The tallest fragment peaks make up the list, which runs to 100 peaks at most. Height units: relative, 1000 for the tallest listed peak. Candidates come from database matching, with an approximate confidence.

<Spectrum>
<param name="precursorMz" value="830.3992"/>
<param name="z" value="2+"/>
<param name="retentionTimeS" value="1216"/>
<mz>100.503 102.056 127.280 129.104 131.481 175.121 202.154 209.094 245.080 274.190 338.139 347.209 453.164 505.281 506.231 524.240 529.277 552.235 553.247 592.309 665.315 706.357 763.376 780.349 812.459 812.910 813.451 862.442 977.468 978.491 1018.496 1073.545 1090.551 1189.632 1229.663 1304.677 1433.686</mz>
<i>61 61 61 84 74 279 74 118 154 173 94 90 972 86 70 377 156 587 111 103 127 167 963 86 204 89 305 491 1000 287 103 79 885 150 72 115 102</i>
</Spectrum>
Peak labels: y1 (175.121); y3 (347.209); y5 (505.281); y6 (592.309); y7 (706.357); y8 (763.376); y9 (862.442); y10 (977.468); y11 (1090.551); y12 (1189.632); y13 (1304.677); y14 (1433.686); y11-NH3 (1073.545); b2-H2O (209.094); b3-H2O (338.139); b4-H2O (453.164); b5-H2O (552.235); b6-H2O (665.315); b7-H2O (780.349); a1 (102.056); int(ED) (245.080)
Interpretation: EPEDVLDVGNSGTTAR
ID confidence: high, 99%
Modified residues: none; Chemical formula: C67H110N20O29; Calculated monoisotopic mass: 1658.7748 Da; Explained intensity: 74%; Cleavages seen: 12 of 15; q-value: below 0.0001; From protein: 3-phosphoshikimate 1-carboxyvinyltransferase (aroA, A0A8S0W8S4); Protein positions: 83-98; Order not fixed by the main ion series: E1-P2, G12-T13, T14-A15

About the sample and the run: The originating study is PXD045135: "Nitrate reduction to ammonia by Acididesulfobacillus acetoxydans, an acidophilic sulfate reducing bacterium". The sample derives from Acididesulfobacillus acetoxydans. Experimental condition: strain: DSM 29876; material: cells; medium: anoxic basal medium with glycerol and yeast extract; time: mid-exponential phase; treatment: nitrate as electron acceptor (20 mM nitrate). Proteolysis was carried out with trypsin. Setup: Orbitrap Exploris 480, HCD.